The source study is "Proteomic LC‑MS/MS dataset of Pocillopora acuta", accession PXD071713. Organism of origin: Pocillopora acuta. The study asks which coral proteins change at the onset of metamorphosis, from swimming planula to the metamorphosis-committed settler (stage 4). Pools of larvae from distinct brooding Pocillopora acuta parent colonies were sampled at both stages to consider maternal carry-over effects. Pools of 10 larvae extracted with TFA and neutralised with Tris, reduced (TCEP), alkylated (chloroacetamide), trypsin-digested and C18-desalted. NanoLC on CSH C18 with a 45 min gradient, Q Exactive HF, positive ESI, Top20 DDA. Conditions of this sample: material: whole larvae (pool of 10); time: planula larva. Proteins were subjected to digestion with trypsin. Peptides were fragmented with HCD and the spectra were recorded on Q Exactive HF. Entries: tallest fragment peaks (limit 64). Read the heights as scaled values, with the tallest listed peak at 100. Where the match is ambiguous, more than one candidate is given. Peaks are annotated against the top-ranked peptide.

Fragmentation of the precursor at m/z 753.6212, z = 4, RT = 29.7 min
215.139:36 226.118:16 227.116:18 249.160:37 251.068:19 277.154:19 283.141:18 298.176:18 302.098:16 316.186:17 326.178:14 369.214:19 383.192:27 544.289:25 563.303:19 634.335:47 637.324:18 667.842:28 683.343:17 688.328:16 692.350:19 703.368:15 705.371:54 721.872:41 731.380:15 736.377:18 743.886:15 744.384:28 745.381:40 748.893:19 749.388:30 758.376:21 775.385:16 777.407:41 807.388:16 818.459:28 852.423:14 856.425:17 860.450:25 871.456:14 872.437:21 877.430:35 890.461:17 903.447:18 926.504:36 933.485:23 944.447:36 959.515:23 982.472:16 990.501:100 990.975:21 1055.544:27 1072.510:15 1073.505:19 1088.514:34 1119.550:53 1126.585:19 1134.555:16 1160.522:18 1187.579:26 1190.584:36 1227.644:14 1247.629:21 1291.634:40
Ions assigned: y5 (637.324); y7 (903.447); y9 (1088.514); y10 (1187.579); y13^2 (749.388); b4 (383.192); b19^2 (990.975); b21^2 (1119.550); b19-NH3^2 (982.472)
Top hit: PAVDPLDSTSRIM(+15.99)DPNVVGQEHYEVAR, probability 0.65; else something else, probability 0.35
Neutral mass: 3010.456 Da